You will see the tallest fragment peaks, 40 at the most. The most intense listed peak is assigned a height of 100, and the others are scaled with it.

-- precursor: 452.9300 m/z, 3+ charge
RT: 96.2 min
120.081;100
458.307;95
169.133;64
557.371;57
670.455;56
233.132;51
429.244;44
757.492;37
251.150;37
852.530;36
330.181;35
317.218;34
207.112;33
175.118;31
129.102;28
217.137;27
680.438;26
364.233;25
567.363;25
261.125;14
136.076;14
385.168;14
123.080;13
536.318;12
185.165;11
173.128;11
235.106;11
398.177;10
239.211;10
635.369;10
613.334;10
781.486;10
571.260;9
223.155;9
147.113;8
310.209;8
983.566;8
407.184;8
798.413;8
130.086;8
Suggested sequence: M[+15.9949]LLMATILHLGK (very high, 98%)
PTMs: oxidation on M1; Formula: C61H109N15O15S2; Precursor error: +0.9 ppm; Share of listed intensity explained: 28%; Cleavages seen: 8 of 11; Protein: Coatomer subunit beta (COPB1, P53618); Location: 586-597; Neutral mass: 1355.768 Da; Residues whose order the peaks leave open: M1-L2, L8-H9, L10-G11
Peak annotations: 147.113 -> y(1) | 317.218 -> y(3) | 567.363 -> y(5) | 680.438 -> y(6) | 781.486 -> y(7) | 852.530 -> y(8) | 983.566 -> y(9) | 261.125 -> b(2) | 129.102 -> y(1)-H2O | 130.086 -> y(1)-NH3 | 310.209 -> b(3)-CH4SO | 613.334 -> b(6)-CH4SO | 233.132 -> a(2) | 364.233 -> internal ILH

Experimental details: Sample species: Homo sapiens. MS2 fragmentation method: HCD.